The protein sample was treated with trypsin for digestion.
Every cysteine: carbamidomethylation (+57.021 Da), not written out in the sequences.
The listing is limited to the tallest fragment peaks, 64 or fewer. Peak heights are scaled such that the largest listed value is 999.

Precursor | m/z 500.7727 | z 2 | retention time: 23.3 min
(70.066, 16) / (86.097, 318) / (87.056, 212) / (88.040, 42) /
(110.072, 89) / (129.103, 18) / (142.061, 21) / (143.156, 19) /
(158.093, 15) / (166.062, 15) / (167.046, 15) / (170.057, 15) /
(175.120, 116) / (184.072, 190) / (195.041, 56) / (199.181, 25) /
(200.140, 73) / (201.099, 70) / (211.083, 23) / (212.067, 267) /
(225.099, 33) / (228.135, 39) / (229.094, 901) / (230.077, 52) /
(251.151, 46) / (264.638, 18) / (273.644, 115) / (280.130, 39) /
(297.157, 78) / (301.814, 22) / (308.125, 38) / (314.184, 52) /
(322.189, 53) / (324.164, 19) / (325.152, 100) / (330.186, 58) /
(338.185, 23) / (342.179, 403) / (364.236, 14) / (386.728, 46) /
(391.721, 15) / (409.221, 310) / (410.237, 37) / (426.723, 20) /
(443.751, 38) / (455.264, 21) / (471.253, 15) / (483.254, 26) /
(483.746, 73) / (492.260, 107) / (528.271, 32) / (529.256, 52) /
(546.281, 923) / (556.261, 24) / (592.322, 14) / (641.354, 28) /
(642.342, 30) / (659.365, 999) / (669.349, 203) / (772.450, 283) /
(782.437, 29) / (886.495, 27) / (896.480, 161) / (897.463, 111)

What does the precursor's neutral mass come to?
Computed: 999.531 Da. Method: (m/z − 1.00728) × 2.

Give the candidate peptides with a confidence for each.
* NNIIHSFR, 90%

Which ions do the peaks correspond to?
{"86.097": "L/I immonium", "87.056": "a1", "110.072": "H immonium", "158.093": "y1-NH3", "175.120": "y1", "200.140": "NI-CO internal", "201.099": "a2", "211.083": "b2-H2O", "212.067": "b2-NH3", "225.099": "HS internal", "228.135": "NI internal", "229.094": "b2", "251.151": "IH internal", "264.638": "y4-H2O 2+", "273.644": "y4 2+", "314.184": "a3", "322.189": "y2", "324.164": "b3-H2O", "325.152": "b3-NH3", "330.186": "y5 2+", "338.185": "IHS internal", "342.179": "b3", "364.236": "IIH internal", "386.728": "y6 2+", "409.221": "y3", "443.751": "y7 2+", "455.264": "b4", "492.260": "precursor-NH3 2+", "528.271": "y4-H2O", "529.256": "y4-NH3", "546.281": "y4", "592.322": "b5", "641.354": "y5-H2O", "642.342": "y5-NH3", "659.365": "y5", "772.450": "y6", "886.495": "y7"}

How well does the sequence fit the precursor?
Calculated m/z: 500.7698; error: +5.8 ppm.

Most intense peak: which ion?
The peak at m/z 659.365 belongs to y5, i.e. the last 5 residues (IHSFR), charge 1+.

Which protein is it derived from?
Translationally-controlled tumor protein homolog (SMACR_08885, A0A8S9A393), residues 66 to 73.

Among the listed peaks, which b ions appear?
b2, b3, b4 and b5.